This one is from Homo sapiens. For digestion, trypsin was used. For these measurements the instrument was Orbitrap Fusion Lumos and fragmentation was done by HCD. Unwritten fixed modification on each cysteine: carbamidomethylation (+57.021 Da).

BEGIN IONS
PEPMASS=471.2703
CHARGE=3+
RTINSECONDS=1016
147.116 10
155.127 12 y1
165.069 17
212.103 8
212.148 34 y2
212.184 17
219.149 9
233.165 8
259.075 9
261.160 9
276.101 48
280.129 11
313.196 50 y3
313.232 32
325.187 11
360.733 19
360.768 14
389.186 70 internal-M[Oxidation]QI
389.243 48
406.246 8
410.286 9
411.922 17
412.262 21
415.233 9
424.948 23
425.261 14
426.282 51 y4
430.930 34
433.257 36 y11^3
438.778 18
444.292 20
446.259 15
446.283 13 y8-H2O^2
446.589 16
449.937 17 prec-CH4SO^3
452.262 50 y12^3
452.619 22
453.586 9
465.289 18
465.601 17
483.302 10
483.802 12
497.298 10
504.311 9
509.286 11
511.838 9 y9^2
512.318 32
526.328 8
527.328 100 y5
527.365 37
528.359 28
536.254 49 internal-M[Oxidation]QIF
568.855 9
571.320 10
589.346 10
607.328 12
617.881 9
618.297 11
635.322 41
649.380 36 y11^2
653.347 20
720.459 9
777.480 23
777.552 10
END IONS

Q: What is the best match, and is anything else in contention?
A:
#1 GGM[Oxidation]QIFVK[Label:13C(6)15N(2)]TLTGK[Label:13C(6)15N(2)]: 99%